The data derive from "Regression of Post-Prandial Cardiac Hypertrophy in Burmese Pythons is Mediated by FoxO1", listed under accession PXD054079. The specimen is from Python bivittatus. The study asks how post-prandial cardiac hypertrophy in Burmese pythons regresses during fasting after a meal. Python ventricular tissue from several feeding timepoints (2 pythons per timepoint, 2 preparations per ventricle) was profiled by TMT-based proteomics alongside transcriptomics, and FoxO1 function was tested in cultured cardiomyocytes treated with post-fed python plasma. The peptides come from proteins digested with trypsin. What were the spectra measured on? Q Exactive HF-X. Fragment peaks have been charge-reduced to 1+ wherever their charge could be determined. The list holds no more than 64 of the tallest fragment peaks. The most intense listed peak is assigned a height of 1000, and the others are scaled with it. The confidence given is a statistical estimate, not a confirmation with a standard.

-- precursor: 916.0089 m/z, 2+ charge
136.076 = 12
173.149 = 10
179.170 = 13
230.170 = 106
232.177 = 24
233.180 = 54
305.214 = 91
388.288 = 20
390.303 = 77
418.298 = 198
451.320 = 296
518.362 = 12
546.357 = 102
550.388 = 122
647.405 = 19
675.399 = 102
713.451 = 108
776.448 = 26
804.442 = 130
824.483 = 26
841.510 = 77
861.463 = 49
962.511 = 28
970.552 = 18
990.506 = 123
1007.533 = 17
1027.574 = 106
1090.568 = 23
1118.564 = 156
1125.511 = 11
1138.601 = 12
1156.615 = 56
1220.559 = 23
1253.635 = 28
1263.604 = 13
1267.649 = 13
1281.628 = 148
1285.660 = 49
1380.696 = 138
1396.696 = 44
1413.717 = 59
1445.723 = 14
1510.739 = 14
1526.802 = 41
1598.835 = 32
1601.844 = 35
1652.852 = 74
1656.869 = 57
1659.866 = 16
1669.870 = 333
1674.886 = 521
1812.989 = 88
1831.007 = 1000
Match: [+304.2071]-LQEEGEQYVK[+304.2071] (99%)
PTMs: a TMTpro tag on the N-terminus and a TMTpro tag on K10 | Elemental formula: C69[13C]14H133N15[15N]4O26 | Calculated mass: 1830.0020 Da | Backbone bonds with an ion: 9 of 9 | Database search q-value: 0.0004 | Protein: Sterol carrier protein 2 (SCP2, A0A9F2WCJ2) | Location: 438-447 | Measured neutral mass: 1830.003 Da | Residues the ladder does not order: none
Assignments:
136.076 = 12 <Y immonium>
173.149 = 10 <unknown>
179.170 = 13 <unknown>
230.170 = 106 <unknown>
232.177 = 24 <unknown>
233.180 = 54 <unknown>
305.214 = 91 <whole tag>
388.288 = 20 <unknown>
390.303 = 77 <a1>
418.298 = 198 <b1>
451.320 = 296 <y1>
518.362 = 12 <a2>
546.357 = 102 <b2>
550.388 = 122 <y2>
647.405 = 19 <a3>
675.399 = 102 <b3>
713.451 = 108 <y3>
776.448 = 26 <a4>
804.442 = 130 <b4>
824.483 = 26 <y4-NH3>
841.510 = 77 <y4>
861.463 = 49 <b5>
962.511 = 28 <a6>
970.552 = 18 <y5>
990.506 = 123 <b6>
1007.533 = 17 <unknown>
1027.574 = 106 <y6>
1090.568 = 23 <a7>
1118.564 = 156 <b7>
1125.511 = 11 <unknown>
1138.601 = 12 <y7-H2O>
1156.615 = 56 <y7>
1220.559 = 23 <unknown>
1253.635 = 28 <a8>
1263.604 = 13 <unknown>
1267.649 = 13 <y8-H2O>
1281.628 = 148 <b8>
1285.660 = 49 <y8>
1380.696 = 138 <b9>
1396.696 = 44 <y9-NH3>
1413.717 = 59 <y9>
1445.723 = 14 <unknown>
1510.739 = 14 <unknown>
1526.802 = 41 <unknown>
1598.835 = 32 <unknown>
1601.844 = 35 <unknown>
1652.852 = 74 <unknown>
1656.869 = 57 <unknown>
1659.866 = 16 <unknown>
1669.870 = 333 <unknown>
1674.886 = 521 <unknown>
1812.989 = 88 <unknown>
1831.007 = 1000 <parent>